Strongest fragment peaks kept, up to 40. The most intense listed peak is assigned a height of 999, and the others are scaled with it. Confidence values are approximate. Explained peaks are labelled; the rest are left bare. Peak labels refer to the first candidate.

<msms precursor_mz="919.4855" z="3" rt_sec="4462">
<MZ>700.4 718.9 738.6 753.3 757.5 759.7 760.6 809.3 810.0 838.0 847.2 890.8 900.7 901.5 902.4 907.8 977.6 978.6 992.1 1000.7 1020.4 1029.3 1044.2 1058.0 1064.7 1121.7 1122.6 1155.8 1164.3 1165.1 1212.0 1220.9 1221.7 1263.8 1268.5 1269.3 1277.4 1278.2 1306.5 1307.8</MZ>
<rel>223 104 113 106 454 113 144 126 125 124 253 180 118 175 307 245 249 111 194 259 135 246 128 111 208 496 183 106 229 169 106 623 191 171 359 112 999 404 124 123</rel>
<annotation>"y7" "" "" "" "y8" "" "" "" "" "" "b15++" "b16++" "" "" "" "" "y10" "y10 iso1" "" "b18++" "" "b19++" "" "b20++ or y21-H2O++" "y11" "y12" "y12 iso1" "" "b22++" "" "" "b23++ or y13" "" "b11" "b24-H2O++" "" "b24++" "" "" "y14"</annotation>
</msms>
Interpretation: LILHFPEDNAIWSVGSGYGGNVLLGK (prob. 90%)
Elemental formula: C128H194N32O36 | Theoretical neutral mass: 2755.4334 Da | Error: +0.5 ppm | Matched intensity: 61% | Precursor neutral mass: 2755.435 Da | Residues whose order the peaks leave open: L1-I11, S13-V14, G17-Y18, G20-V22, G25-K26

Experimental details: Conditions of this sample: run type: fraction series; organism: Methanosaeta and Candidatus Velamenicoccus archaeovorus (enrichment culture); material: cells; medium: methanogenic medium with limonene as carbon source; extract: 10 000 S pellet (10kS cells); fraction: gel slice 04. Protease for the digest: trypsin. MS/MS on LTQ Orbitrap Velos, fragmentation by CID. MS2 resolution: low (0.5 m/z tolerance).